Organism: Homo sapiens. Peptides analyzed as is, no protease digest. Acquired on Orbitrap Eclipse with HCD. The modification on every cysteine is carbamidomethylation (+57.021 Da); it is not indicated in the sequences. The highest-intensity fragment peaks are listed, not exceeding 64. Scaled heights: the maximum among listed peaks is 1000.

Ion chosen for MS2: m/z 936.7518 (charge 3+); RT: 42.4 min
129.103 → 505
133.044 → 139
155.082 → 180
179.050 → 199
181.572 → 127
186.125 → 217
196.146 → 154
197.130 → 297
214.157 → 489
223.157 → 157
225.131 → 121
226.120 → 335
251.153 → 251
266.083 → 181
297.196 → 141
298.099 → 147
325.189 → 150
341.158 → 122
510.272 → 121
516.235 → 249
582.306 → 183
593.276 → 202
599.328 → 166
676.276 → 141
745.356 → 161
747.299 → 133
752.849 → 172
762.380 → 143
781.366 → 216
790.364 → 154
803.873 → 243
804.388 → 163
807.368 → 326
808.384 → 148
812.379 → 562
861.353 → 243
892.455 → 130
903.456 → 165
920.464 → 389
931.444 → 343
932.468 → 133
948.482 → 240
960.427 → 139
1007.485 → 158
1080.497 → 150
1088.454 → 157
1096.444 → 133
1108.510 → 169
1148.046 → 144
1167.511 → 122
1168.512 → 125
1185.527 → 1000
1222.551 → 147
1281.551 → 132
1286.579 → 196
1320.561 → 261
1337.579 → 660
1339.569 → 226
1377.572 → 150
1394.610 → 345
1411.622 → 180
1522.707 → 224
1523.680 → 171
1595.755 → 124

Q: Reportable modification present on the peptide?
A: No reportable modification.

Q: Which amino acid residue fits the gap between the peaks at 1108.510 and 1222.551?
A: For a gap of 114.041, the match is asparagine (N), with residue mass 114.043.

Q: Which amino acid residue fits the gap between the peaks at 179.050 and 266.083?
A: Gap of 87.033 observed, consistent with residue mass 87.032 for serine (S).

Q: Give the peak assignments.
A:
179.050,y1+ +C
266.083,y2+ +S
516.235,y4+ +HL
747.299,y6+ +AC
861.353,y7+ +N
960.427,y8+ +V
1088.454,y10+ +GA
1185.527,y11+ +P
593.276,y11++
1286.579,y12+ +T
599.328,b5+
948.482,b7+ +YW
1108.510,b8+ +C
1222.551,b9+ +N
1337.579,b10+ +D
1394.610,b11+ +G
1522.707,b12+ +K
812.379,b13++ +T
1167.511,y11-H2O+
1168.512,y11-NH3+
582.306,b5-NH3+
745.356,b6-NH3+
931.444,b7-NH3+
1320.561,b10-NH3+
1377.572,b11-NH3+
752.849,b12-H2O++
803.873,b13-NH3++
214.157,a2+
155.082,internal PG
186.125,internal GK
223.157,internal HL-CO
226.120,internal PGA
251.153,internal HL
298.099,internal CH
325.189,internal PGAV
510.272,internal PGAVNA
133.044,immonium C(cam)

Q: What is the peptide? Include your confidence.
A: QINSRYWCNDGKTPGAVNACHLSC, 0.99

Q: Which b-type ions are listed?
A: b5, b7, b8, b9, b10, b11, b12 and b13.

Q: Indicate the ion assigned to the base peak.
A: At m/z 1185.527 the ion is y11+, which denotes the last 11 residues (PGAVNACHLSC), charge 1+.

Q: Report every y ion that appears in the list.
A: y1, y2, y4, y6, y7, y8, y10, y11 and y12.

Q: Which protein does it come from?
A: Lysozyme C (LYZ, P61626), residues 76 to 99.